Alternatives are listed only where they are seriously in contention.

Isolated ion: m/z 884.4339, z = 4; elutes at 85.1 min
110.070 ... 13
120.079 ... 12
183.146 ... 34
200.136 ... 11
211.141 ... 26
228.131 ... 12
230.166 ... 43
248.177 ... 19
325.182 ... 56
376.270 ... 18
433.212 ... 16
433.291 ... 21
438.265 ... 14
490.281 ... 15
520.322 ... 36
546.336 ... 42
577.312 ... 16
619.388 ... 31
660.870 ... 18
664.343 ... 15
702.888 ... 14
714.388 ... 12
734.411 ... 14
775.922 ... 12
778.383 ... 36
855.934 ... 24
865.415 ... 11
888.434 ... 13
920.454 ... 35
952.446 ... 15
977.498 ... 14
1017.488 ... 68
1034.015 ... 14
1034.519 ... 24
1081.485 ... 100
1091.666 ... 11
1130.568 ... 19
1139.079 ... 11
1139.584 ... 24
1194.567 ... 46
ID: [+229.1629]-LM[+15.9949]SSNSTDLPLNIEC[+57.0215]FM[+15.9949]NDK[+229.1629]DVSGK[+229.1629]
Estimated confidence: 0.99
Modifications: a TMT 6/10/11-plex tag on the N-terminus, oxidation on M2, carbamidomethylation on C15, oxidation on M17, a TMT 6/10/11-plex tag on K20 and a TMT 6/10/11-plex tag on K25
Monoisotopic mass: 3533.7660 Da
Matched intensity: 80%
Backbone bonds with an ion: 15 of 24
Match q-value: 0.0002
Order taken from the database: L1-M2, T7-D8, P10-I13, E14-M17, N18-D19
Peak annotations: 120.079 = imm(F) | 183.146 = LP-CO internal | 200.136 = LN-CO internal | 211.141 = LP internal | 228.131 = LN internal | 230.166 = whole tag | 325.182 = PLN internal | 376.270 = y1 | 433.291 = y2 | 438.265 = LPLN internal | 490.281 = b2 | 520.322 = y3 | 546.336 = y6++ | 577.312 = b3 | 619.388 = y4 | 660.870 = y8++ | 664.343 = b4 | 714.388 = b5-CH4SO | 734.411 = y5 | 778.383 = b5 | 865.415 = b6 | 920.454 = y12-CH4SO++ | 952.446 = y12++ | 1017.488 = b8-CH4SO | 1081.485 = b8 | 1091.666 = y6 | 1130.568 = b9-CH4SO | 1194.567 = b9

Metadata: Sample species: Mus musculus. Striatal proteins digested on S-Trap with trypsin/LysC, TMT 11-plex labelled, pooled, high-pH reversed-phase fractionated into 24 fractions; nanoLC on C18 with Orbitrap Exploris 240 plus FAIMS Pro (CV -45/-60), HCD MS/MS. For digestion, trypsin was used. Fragment spectra were generated by HCD and measured on Orbitrap Exploris 240.